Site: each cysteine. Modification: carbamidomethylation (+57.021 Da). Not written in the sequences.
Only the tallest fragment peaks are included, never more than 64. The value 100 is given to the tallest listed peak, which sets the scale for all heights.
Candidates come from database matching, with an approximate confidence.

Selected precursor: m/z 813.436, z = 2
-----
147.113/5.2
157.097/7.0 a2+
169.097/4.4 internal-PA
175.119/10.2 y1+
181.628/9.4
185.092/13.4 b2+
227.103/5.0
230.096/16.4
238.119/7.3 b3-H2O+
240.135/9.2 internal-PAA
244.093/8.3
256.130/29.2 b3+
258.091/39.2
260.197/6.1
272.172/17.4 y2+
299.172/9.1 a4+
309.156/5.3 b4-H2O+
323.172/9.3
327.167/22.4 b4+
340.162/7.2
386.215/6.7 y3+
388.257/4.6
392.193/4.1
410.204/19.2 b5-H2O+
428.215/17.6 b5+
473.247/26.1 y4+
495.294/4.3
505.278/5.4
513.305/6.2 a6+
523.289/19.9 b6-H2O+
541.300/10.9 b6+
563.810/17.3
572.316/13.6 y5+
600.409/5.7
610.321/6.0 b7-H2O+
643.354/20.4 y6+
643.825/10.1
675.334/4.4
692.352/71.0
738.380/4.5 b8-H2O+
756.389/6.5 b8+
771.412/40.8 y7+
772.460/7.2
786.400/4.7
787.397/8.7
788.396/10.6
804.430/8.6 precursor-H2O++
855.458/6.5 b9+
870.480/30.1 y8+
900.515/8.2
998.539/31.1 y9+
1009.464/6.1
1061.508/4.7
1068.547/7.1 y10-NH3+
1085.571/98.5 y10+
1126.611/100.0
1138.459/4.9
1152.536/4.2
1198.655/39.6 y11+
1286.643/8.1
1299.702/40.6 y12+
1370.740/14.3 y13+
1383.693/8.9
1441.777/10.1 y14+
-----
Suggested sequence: SPAATLSQVQAVSNPR
Assignment confidence: 99%
Other contenders: n/a
Matched intensity: 60% | Organism: Cricetulus griseus | Precursor neutral mass: 1624.857 Da
Probable second peptide in the scan: ENPCPEQGDVIQIK (2+, m/z 813.90): 147.113 = y1+, 244.093 = b2+, 260.197 = y2+, 388.257 = y3+, 600.409 = y5+, 772.460 = y7+, 900.515 = y8+, 1126.611 = y10+, 1286.643 = y11+, 1383.693 = y12+

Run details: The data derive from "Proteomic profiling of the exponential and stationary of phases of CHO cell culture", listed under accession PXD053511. Source species: Cricetulus griseus. Conditions of this sample: strain: CHO-K1GS (non-antibody producing); material: cell pellet; medium: CD FortiCHO with 4 mM L-glutamine; treatment: cycloheximide before harvest; dose: 100 µg/ml for 5 min; time: 96 h (exponential phase). Digestion protease: trypsin. Peptides were fragmented with HCD and the spectra were recorded on Orbitrap Eclipse.